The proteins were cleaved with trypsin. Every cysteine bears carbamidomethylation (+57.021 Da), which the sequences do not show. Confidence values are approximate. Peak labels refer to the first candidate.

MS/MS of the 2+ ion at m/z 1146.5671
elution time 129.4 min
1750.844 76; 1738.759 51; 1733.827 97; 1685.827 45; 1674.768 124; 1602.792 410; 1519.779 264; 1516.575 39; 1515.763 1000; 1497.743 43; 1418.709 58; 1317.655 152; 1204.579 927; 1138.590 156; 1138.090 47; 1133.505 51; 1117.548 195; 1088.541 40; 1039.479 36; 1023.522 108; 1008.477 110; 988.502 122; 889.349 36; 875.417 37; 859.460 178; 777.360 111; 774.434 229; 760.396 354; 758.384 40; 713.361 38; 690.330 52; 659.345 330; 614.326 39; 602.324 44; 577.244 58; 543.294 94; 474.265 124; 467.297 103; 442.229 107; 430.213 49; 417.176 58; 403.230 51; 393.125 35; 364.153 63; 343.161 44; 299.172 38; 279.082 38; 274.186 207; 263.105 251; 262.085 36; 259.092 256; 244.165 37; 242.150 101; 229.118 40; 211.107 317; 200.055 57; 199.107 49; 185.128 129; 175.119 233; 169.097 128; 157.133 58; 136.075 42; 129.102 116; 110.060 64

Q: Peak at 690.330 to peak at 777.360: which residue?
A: The interval measures 87.030 and matches serine (S), residue mass 87.032.

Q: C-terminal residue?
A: The residue is arginine (R).

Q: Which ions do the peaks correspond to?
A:
157.13,a2
175.12,y1
185.13,b2
199.11,int PT
211.11,int EV-H2O
229.12,int EV
259.09,int EE
274.19,y2
279.08,int MM(ox)
393.13,int GGMM(ox)
403.23,y3
474.27,y4
543.29,b6
602.32,y5
659.35,y6
690.33,b7
713.36,b8-CH4SO
758.38,y14 2+
760.40,y7
777.36,b8
859.46,y8
875.42,y16 2+
988.50,y9
1088.54,b11
1117.55,y10
1204.58,y11
1317.66,y12
1418.71,y13
1497.74,y14-H2O
1515.76,y14
1602.79,y15
1685.83,y16-CH4SO

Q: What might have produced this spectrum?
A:
#1 ALLGGMM(ox)SPTISEEVTGQAEVR (strong)
#2 ALLGGM(ox)MSPTISEEVTGQAEVR (very weak)
The peaks do not settle the modification site.

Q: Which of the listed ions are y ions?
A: y1, y2, y3, y4, y5, y6, y7, y8, y9, y10, y11, y12, y13, y14, y15 and y16.

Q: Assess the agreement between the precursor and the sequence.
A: m/z (calc) = 1146.5641; error = +2.6 ppm.